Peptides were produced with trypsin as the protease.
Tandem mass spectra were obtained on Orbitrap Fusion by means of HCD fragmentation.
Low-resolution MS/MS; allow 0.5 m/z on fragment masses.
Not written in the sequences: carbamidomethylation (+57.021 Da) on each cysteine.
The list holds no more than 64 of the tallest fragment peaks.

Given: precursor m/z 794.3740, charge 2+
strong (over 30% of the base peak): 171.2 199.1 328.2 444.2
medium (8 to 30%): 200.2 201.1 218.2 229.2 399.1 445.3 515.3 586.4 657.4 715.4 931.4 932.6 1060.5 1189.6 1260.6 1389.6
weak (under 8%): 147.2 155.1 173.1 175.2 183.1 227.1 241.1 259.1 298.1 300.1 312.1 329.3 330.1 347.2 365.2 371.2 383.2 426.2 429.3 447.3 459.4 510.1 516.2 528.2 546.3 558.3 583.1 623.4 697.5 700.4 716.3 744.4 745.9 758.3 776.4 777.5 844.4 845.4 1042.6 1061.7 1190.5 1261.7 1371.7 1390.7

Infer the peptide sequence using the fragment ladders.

Precursor neutral mass is 1586.733 Da (m/z 794.3740, charge state 2+).

Here is the y series, read from the C-terminus and starting from water plus a proton (19.018):
y1 147.2: +128.2 = K/Q
y2 218.2: +71.0 = A
y3 347.2: +129.0 = E
y4 444.2: +97.0 = P
y5 515.3: +71.1 = A
y6 586.4: +71.1 = A
y7 715.4: +129.0 = E
y8 844.4: +129.0 = E
y9 931.4: +87.0 = S
y10 1060.5: +129.1 = E
y11 1189.6: +129.1 = E
y12 1260.6: +71.0 = A
y13 1389.6: +129.0 = E
MH+ exceeds the last y ion by 198.1, corresponding to possibly P + T, or V + V

The b-ion series, read from the N-terminus, with a start of 1.007 (one proton):
b2 199.1: +198.1 = possibly P + T, or V + V
b3 328.2: +129.1 = E
b4 399.1: +70.9 = A
b5 528.2: +129.1 = E
b6 657.4: +129.2 = E
b7 744.4: +87.0 = S

Together the steps give {198.1}EAEESEEAAPEA(K/Q), with each open stretch written as its mass.

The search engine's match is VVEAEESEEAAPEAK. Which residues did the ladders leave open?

VV weighs 198.137, for the gap of 198.1.
Calculated mass 1586.731 Da; observed 1586.733 Da.

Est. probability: 99%
Interpreted peaks: 147.2 y1+ +K, 218.2 y2+ +A, 347.2 y3+ +E, 444.2 y4+ +P, 515.3 y5+ +A, 586.4 y6+ +A, 715.4 y7+ +E, 844.4 y8+ +E, 931.4 y9+ +S, 1060.5 y10+ +E, 1189.6 y11+ +E, 1260.6 y12+ +A, 1389.6 y13+ +E, 199.1 b2+ +VV, 328.2 b3+ +E, 399.1 b4+ +A, 528.2 b5+ +E, 657.4 b6+ +E, 744.4 b7+ +S, 201.1 y2-NH3+, 330.1 y3-NH3+, 426.2 y4-H2O+, 697.5 y7-H2O+, 1371.7 y13-H2O+, 171.2 a2+, 371.2 a4+, 445.3 y4+ isotope, 516.2 y5+ isotope, 932.6 y9+ isotope, 1061.7 y10+ isotope, 1190.5 y11+ isotope, 1261.7 y12+ isotope, 1390.7 y13+ isotope